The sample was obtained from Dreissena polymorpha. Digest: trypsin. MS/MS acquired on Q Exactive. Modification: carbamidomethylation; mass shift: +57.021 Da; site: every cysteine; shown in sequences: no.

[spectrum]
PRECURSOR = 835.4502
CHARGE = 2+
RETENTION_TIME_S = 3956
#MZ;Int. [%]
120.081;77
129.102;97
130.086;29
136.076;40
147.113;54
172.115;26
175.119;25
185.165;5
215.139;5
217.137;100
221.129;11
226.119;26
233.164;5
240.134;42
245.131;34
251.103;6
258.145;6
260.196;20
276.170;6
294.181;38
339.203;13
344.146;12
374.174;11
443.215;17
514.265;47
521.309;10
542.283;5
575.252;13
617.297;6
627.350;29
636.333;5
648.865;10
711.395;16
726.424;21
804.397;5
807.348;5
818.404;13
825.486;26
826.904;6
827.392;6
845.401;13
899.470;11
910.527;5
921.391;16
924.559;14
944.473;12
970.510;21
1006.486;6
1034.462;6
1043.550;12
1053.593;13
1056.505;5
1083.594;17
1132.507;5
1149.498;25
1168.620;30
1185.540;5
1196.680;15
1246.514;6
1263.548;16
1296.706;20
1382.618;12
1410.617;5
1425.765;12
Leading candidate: MIEKDEVVVIGYFK
ID confidence: almost certain
Modified residues: none | Calculated monoisotopic mass: 1668.8797 Da | Precursor mass error: +3.7 ppm | Intensity explained: 68% | Source protein: Protein disulfide-isomerase (DPMN_032325, A0A9D4M3R1) | Precursor neutral mass: 1668.886 Da | Stretches of unproven order: M1-I2, G11-Y12
Peak annotations: 120.081 -> F immonium | 129.102 -> y1-H2O | 130.086 -> y1-NH3 | 136.076 -> Y immonium | 147.113 -> y1 | 217.137 -> a2 | 240.134 -> internal-EK-H2O | 245.131 -> b2 | 258.145 -> internal-EK | 276.170 -> y2-H2O | 294.181 -> y2 | 344.146 -> internal-DEV | 374.174 -> b3 | 443.215 -> internal-DEVV | 514.265 -> y4 | 617.297 -> b5 | 627.350 -> y5 | 648.865 -> y11^2 | 726.424 -> y6 | 825.486 -> y7 | 827.392 -> b7-H2O | 845.401 -> b7 | 924.559 -> y8 | 944.473 -> b8 | 1043.550 -> b9 | 1053.593 -> y9 | 1168.620 -> y10 | 1296.706 -> y11 | 1425.765 -> y12
Likely interfering peptide: QFRDMENIDNFLK [z=2] - 260.196 -> y2 | 521.309 -> y4 | 636.333 -> y5 | 807.348 -> b6 | 921.391 -> b7 | 1149.498 -> b9 | 1263.548 -> b10 | 1410.617 -> b11